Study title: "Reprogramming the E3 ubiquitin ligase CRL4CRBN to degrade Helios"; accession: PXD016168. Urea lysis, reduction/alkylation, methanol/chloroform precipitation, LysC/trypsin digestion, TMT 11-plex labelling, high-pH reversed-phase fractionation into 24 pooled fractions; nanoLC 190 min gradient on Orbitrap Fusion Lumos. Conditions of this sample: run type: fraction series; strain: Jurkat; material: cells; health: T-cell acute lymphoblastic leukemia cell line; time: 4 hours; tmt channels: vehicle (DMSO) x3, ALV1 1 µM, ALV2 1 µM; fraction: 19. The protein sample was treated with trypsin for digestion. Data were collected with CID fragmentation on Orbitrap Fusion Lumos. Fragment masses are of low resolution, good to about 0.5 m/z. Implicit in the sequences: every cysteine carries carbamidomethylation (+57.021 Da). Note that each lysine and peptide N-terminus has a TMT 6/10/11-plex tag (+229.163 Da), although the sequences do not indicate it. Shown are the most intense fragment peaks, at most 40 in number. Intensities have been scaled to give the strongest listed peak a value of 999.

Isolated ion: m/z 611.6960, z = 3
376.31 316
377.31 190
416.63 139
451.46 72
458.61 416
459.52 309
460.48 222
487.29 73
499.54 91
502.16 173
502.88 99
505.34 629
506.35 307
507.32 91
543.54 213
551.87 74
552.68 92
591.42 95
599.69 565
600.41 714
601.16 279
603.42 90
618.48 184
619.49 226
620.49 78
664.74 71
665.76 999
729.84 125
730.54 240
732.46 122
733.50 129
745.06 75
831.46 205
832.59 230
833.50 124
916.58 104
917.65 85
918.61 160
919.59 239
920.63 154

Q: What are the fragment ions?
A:
  376.31 y1 +K
  505.34 y2 +E
  618.48 y3 +L
  458.61 y6++ +PSL
  502.16 y7++ +S
  732.46 b5
  831.46 b6 +V
  918.61 b7 +S
  664.74 b11++
  487.29 y2-H2O
  499.54 b8-H2O++
  600.41 y3-H2O or y9++

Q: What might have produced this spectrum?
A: NTSTVVSPSLLEK
Conf.: confident, 99%

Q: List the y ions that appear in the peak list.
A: y1, y2, y3, y6 and y7.